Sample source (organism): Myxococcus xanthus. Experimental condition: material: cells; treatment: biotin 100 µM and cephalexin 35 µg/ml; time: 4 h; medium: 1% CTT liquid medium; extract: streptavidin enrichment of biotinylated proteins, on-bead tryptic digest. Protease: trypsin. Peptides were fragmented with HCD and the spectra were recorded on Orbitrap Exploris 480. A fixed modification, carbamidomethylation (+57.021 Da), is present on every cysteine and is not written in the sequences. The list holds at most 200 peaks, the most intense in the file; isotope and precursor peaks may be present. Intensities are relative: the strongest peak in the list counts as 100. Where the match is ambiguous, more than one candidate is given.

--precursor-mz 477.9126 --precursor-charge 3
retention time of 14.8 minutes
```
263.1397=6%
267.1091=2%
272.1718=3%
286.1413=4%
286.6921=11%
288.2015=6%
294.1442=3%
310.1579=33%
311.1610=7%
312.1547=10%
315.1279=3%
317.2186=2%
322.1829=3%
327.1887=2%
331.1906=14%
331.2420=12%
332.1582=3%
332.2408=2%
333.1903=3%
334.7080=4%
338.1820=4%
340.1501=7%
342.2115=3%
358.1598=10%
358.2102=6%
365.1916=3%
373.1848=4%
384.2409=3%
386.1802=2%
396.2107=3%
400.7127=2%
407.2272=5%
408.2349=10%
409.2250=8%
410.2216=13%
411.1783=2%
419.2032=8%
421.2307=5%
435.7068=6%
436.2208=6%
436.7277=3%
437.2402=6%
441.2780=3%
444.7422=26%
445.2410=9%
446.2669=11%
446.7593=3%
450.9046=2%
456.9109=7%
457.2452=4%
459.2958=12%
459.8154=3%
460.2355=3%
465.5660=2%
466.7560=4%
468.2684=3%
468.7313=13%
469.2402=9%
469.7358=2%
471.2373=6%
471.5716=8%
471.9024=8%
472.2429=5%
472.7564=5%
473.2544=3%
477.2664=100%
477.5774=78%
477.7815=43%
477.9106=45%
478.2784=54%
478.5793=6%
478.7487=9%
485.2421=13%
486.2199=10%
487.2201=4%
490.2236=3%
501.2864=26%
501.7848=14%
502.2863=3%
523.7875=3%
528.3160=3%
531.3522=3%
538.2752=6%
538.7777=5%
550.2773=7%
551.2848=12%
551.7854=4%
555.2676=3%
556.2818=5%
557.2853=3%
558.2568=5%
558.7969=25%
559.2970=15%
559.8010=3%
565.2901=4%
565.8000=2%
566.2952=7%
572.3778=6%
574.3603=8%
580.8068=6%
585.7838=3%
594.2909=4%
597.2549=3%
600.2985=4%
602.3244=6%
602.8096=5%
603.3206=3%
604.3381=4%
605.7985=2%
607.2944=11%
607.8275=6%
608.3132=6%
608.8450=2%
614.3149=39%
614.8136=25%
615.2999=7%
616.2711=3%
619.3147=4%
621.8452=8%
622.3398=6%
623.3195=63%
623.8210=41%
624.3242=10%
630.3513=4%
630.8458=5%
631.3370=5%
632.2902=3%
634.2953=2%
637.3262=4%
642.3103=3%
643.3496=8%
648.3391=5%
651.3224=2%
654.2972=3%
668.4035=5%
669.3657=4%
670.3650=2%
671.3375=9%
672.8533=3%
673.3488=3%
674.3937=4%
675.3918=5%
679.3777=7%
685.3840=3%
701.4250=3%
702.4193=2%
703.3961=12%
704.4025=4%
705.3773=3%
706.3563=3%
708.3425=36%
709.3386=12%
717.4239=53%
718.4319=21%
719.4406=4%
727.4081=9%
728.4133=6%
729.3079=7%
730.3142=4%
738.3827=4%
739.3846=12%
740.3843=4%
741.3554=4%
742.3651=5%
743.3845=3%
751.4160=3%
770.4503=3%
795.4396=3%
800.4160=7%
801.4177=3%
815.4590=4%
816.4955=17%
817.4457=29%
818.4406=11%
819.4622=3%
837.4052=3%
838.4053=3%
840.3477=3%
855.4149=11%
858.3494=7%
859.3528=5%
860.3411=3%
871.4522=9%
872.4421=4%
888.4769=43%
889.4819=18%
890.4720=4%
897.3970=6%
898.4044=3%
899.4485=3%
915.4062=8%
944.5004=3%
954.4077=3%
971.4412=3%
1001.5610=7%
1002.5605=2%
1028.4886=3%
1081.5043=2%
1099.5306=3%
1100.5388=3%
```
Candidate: SVEDIANEKDLAK
Assignment confidence: 90%
Modified residues: none; Molecular formula: C60H102N16O24; Mass error: -6.5 ppm; Bond coverage: 9 of 12; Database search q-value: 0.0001; Protein's organism: Myxococcus xanthus; Order taken from the database: D10-K13
Fragment matches: y4 446.2669; y5 574.3603; y6 703.3961; y7 817.4457; y7++ 409.2250; y8 888.4769; y8++ 444.7422; y9 1001.5610; y9++ 501.2864; y10++ 558.7969; y11++ 623.3195; y12++ 672.8533; b6 615.2999; y6-H2O 685.3840; y7-NH3 800.4160; y7-NH3++ 400.7127; y8-NH3 871.4522; y10-NH3++ 550.2773; y11-H2O++ 614.3149; int ANE 315.1279; int EDI-H2O 340.1501; int EDI 358.1598; y8++ isotope 445.2410; y9++ isotope 501.7848; y9++ 2nd isotope 502.2863; y10++ isotope 559.2970; y10++ 2nd isotope 559.8010; y11-H2O++ isotope 614.8136; y11++ isotope 623.8210; y11++ 2nd isotope 624.3242; y12++ isotope 673.3488; y6 isotope 704.4025; y7-NH3 isotope 801.4177; y8 isotope 889.4819; y9 isotope 1002.5605